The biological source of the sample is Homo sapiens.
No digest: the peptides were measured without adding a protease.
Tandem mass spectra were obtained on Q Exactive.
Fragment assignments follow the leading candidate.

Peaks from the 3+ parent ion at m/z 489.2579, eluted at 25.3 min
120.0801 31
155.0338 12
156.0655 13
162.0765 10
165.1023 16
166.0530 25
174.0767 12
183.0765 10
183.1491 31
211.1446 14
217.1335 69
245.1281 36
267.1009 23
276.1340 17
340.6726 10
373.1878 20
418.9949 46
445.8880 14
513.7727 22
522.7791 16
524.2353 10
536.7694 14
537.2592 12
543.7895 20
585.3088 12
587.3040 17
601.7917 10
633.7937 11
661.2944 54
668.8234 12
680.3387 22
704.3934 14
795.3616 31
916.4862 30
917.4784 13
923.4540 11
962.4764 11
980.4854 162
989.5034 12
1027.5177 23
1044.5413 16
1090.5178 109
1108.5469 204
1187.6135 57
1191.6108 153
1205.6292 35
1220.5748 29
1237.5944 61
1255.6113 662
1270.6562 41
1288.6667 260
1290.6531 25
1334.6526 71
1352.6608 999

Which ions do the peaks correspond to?
166.0530 y1
267.1009 y2
524.2353 y4
680.3387 y5
340.6726 y5 2+
795.3616 y6
923.4540 y7
980.4854 y8
1108.5469 y9
1255.6113 y10
1352.6608 y11
211.1446 b2
916.4862 y8-CH4SO
962.4764 y8-H2O
1044.5413 y9-CH4SO
1090.5178 y9-H2O
1191.6108 y10-CH4SO
1237.5944 y10-H2O
1288.6667 y11-CH4SO
1334.6526 y11-H2O
183.1491 a2
217.1335 internal PF-CO
245.1281 internal PF
276.1340 internal FQ
373.1878 internal PFQ
120.0801 immonium F

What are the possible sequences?
LPFQGKDRKETM[Oxidation] (confidence 0.99)